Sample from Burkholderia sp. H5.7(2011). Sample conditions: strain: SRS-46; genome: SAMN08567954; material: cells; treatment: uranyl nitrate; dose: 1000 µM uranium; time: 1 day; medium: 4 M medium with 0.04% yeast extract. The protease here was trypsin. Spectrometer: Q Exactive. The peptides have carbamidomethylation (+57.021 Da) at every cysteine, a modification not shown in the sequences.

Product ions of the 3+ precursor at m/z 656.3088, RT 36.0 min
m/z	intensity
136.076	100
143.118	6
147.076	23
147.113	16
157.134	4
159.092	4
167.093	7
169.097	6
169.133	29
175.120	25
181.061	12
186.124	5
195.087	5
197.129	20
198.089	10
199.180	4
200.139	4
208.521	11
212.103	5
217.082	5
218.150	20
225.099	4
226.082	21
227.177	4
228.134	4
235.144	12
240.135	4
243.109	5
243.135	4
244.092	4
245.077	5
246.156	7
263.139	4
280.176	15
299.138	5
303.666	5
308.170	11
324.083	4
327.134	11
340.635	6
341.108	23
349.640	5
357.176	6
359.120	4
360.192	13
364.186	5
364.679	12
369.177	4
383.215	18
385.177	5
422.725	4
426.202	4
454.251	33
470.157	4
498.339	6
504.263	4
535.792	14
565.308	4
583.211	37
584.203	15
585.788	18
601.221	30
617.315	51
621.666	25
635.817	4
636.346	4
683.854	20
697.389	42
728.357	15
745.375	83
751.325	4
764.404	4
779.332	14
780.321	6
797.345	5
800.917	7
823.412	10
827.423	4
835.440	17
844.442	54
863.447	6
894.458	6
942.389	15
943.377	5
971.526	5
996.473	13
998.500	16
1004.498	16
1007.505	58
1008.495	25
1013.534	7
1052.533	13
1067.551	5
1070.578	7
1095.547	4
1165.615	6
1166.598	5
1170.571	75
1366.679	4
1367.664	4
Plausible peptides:
#1 QNDENPVYYVQYAHAR (99%)
Molecular formula: C87H123N25O28 | Calculated mass: 1965.8969 Da | Error: +3.9 ppm | Intensity explained: 62% | Bond coverage: 11 of 15 | Observed mass: 1965.905 Da | Order not fixed by the main ion series: Q1-N2, D3-N5, P6-V7
Explained peaks:
  136.076 imm(Y)
  169.133 PV-CO internal
  175.120 y1
  197.129 PV internal
  200.139 VQ-CO internal
  212.103 NP internal
  217.082 DE-CO internal
  225.099 b2-H2O
  226.082 b2-NH3
  228.134 VQ internal
  235.144 VY-CO internal
  243.109 b2
  244.092 EN internal
  245.077 DE internal
  246.156 y2
  263.139 VY internal
  299.138 YY-CO internal
  327.134 YY internal
  341.108 b3-NH3
  359.120 NDE internal
  360.192 PVY internal
  364.679 y6-NH3++
  383.215 y3
  422.725 y7++
  426.202 VYY internal
  454.251 y4
  470.157 b4-NH3
  583.211 b5-H2O
  585.788 y9++
  601.221 b5
  617.315 y5
  683.854 y11++
  745.375 y6
  779.332 b7-H2O
  780.321 b7-NH3
  797.345 b7
  827.423 y7-NH3
  844.442 y7
  942.389 b8-H2O
  943.377 b8-NH3
  1007.505 y8
  1170.571 y9
  1366.679 y11